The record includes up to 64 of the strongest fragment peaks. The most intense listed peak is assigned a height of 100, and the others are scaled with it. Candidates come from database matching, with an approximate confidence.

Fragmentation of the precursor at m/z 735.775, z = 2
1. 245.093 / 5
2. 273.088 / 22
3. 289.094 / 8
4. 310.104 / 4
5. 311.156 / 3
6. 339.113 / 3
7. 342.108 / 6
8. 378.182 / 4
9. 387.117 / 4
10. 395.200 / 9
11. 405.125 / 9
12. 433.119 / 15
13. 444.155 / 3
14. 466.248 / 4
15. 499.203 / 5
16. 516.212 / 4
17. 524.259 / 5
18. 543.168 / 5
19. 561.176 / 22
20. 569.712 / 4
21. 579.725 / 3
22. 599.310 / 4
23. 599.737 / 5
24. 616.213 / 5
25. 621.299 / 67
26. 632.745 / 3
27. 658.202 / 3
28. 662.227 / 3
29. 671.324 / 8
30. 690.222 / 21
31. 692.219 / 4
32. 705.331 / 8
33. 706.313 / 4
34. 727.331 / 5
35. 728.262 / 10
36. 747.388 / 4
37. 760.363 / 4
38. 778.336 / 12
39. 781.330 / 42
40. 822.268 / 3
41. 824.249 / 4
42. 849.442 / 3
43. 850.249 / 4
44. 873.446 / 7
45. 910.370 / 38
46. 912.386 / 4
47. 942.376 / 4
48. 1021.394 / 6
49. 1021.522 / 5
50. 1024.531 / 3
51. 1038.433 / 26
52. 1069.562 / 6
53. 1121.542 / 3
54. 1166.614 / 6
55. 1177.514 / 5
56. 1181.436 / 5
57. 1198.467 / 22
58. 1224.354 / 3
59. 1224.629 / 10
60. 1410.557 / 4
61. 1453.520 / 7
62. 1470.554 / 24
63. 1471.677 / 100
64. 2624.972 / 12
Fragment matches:
y5+	621.299
y6+	781.330
y7+	910.370
y8+	1038.433
b4+	561.176
b2+	273.088
y9+	1198.467
b5+	690.222
b3+	433.119
a3+	405.125
y3+	395.200
int C(cam)Q	289.094
y8-NH3+	1021.394
a2+	245.093
y9-NH3+	1181.436
b4-H2O+	543.168
y9++	599.737
y3-NH3+	378.182
b6+	850.249
int C(cam)PEG	444.155
y5++	311.156
a5+	662.227
Sequences that fit:
- (+26)-MDC(cam)QEC(cam)PEGYR 85%
PTMs: an acetaldehyde adduct on the N-terminus, carbamidomethylation on C3 and carbamidomethylation on C6; Theoretical neutral mass: 1469.5374 Da; Bond coverage: 6 of 10; Protein: Filamin-A (FLNA, P21333); Residues: 2474-2484; Species: Homo sapiens; Observed mass: 1469.535 Da; Residues whose order the peaks leave open: M1-D2, P7-E8, G9-R11

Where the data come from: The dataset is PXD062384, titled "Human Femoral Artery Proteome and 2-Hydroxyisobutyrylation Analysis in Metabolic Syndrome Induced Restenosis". The sample material stems from Homo sapiens. The proteins underwent trypsin digestion. Data were collected on timsTOF Pro. Fragments with a clear isotope pattern were recalculated as singly charged ions.